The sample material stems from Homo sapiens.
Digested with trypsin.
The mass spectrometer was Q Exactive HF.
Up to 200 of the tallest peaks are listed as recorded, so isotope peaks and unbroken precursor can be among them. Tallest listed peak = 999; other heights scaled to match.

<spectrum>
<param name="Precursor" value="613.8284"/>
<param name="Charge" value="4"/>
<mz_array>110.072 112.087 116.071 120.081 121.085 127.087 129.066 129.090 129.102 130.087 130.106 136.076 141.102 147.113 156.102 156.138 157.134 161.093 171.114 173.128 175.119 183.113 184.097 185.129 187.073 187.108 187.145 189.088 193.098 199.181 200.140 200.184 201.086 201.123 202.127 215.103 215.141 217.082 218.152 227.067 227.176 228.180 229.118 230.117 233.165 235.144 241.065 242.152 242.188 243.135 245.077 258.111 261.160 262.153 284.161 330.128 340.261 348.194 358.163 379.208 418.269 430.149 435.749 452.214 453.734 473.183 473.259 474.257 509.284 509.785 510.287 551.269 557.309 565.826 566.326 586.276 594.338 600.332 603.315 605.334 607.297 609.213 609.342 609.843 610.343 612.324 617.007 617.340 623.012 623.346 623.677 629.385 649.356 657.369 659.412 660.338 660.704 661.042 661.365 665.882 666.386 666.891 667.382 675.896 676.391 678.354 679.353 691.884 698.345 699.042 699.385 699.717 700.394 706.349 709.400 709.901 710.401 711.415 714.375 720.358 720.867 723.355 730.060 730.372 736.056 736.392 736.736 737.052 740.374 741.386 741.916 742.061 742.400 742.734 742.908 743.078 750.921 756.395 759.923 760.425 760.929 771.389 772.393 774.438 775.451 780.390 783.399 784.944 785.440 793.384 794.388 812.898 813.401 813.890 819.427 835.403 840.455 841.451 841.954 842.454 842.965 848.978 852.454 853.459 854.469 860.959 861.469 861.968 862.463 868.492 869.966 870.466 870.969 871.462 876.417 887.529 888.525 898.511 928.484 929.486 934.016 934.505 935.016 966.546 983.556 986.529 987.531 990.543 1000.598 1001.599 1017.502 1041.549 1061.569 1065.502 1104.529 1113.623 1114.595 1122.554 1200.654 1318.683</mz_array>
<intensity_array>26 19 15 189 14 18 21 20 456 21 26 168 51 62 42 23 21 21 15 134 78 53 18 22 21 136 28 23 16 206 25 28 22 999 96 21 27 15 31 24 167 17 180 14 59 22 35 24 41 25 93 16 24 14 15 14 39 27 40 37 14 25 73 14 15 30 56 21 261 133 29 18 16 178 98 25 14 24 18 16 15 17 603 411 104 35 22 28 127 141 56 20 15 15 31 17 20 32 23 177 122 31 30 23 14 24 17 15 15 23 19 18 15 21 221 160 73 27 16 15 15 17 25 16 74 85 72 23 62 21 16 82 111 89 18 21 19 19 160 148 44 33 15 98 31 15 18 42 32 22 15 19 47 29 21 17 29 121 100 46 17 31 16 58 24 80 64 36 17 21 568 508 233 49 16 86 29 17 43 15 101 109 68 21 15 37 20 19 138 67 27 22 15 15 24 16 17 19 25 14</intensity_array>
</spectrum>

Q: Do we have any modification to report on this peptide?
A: No, none to report.

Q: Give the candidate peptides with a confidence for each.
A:
1) DLEDLKGYTSLSLFLQRPNSR (confidence 0.99)

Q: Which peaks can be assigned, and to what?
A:
| m/z | ion |
|---|---|
| 112.087 | immonium R-NH3 |
| 120.081 | immonium F |
| 121.085 | immonium F isotope |
| 136.076 | immonium Y |
| 161.093 | int TS-CO |
| 175.119 | y1+ |
| 189.088 | int TS |
| 201.123 | a2+ |
| 202.127 | a2+ isotope |
| 215.141 | int LE-CO |
| 217.082 | int ED-CO |
| 227.067 | int ED-H2O |
| 229.118 | b2+ |
| 233.165 | int LF-CO |
| 242.152 | int LQ |
| 242.188 | int LK |
| 243.135 | int LE |
| 245.077 | int ED |
| 261.160 | int LF |
| 262.153 | y2+ |
| 348.194 | int SLF |
| 358.163 | b3+ |
| 379.208 | y6++ |
| 435.749 | y7++ |
| 473.183 | b4+ |
| 509.284 | y8++ |
| 509.785 | y8++ isotope |
| 510.287 | y8++ 2nd isotope |
| 557.309 | y9-NH3++ |
| 565.826 | y9++ |
| 566.326 | y9++ isotope |
| 586.276 | b5+ |
| 600.332 | y10-H2O++ |
| 609.342 | y10++ |
| 609.843 | y10++ isotope |
| 610.343 | y10++ 2nd isotope |
| 623.012 | y16+++ |
| 623.346 | y16+++ isotope |
| 623.677 | y16+++ 2nd isotope |
| 657.369 | y11-NH3++ |
| 660.704 | y17+++ |
| 661.042 | y17+++ isotope |
| 665.882 | y11++ |
| 666.386 | y11++ isotope |
| 666.891 | y11++ 2nd isotope |
| 699.042 | y18+++ |
| 709.400 | y12++ |
| 709.901 | y12++ isotope |
| 710.401 | y12++ 2nd isotope |
| 714.375 | b6+ |
| 740.374 | y6-NH3+ |
| 742.061 | y19+++ |
| 742.400 | y19+++ isotope |
| 742.734 | y19+++ 2nd isotope |
| 750.921 | y13-H2O++ |
| 759.923 | y13++ |
| 760.425 | y13++ isotope |
| 760.929 | y13++ 2nd isotope |
| 771.389 | b7+ |
| 772.393 | b7+ isotope |
| 783.399 | b14-NH3++ |
| 841.451 | y14++ |
| 841.954 | y14++ isotope |
| 842.454 | y14++ 2nd isotope |
| 853.459 | y7-NH3+ |
| 854.469 | y7-NH3+ isotope |
| 860.959 | y15-H2O++ |
| 869.966 | y15++ |
| 870.466 | y15++ isotope |
| 870.969 | y15++ 2nd isotope |
| 871.462 | y15++ 3rd isotope |
| 934.016 | y16++ |
| 1104.529 | b10-H2O+ |
| 1113.623 | y9-NH3+ |
| 1200.654 | y10-NH3+ |

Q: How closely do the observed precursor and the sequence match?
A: Taking 613.8262 as the calculated m/z, the error equals +3.5 ppm.

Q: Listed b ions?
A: b2, b3, b4, b5, b6 and b7.